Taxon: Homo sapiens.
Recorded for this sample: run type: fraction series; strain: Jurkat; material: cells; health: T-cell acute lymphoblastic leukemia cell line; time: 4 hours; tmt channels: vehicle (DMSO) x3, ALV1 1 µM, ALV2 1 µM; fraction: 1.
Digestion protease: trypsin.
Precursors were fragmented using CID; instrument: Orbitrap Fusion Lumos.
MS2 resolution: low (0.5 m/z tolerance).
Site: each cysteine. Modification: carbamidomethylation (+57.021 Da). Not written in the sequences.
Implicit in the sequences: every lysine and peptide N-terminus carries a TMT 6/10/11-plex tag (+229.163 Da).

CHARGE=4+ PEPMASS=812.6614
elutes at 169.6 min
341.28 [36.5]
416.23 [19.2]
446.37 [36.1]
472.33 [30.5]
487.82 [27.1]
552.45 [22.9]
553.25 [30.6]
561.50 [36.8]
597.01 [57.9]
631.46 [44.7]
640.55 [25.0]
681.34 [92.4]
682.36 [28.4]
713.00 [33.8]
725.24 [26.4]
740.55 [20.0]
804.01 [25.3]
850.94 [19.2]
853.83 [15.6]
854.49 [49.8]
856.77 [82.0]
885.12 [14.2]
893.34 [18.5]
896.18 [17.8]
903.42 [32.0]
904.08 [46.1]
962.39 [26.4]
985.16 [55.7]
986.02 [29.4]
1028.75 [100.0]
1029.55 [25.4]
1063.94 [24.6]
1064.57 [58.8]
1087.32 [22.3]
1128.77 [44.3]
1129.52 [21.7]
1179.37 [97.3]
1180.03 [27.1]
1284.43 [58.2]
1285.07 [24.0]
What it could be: unknown
Neutral mass: 3246.616 Da